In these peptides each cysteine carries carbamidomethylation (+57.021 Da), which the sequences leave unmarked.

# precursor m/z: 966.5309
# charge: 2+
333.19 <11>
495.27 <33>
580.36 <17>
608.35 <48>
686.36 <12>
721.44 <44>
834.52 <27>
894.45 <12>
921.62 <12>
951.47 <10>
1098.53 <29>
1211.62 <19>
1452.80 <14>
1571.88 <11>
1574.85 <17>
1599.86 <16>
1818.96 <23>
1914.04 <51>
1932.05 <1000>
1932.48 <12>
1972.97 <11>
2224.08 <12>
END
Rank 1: LPFHLILFGTAQNFWK, near certain, 99%
Formula: C97H138N22O20 | Monoisotopic mass: 1931.0458 Da | Precursor error: +0.8 ppm | Share of listed intensity explained: 92% | Protein match: Kinetochore-associated protein 1 (Kntc1, Q8C3Y4) | Protein positions: 1590-1605 | Taxon: Mus musculus | Observed mass: 1931.047 Da | Order taken from the database: P2-F3, T10-N13, W15-K16
Peak identities: 333.19 -> y2 | 894.45 -> y7 | 951.47 -> y8 | 1098.53 -> y9 | 1211.62 -> y10 | 1574.85 -> y13 | 1818.96 -> y15 | 495.27 -> b4 | 608.35 -> b5 | 721.44 -> b6 | 834.52 -> b7 | 1452.80 -> b13 | 1599.86 -> b14 | 580.36 -> a5 | 1571.88 -> a14 | 1932.05 -> parent

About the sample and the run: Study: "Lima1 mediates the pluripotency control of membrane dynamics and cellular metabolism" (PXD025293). Sample: Mus musculus. Experimental condition: treatment: proximity-dependent biotinylation of Lima1 interactors; extract: anti-biotin antibody enrichment of biotinylated peptides. The digestion used trypsin. Instrument = timsTOF Pro. These are deconvoluted peaks, so an ion of higher charge, the precursor included, can appear at its 1+ m/z.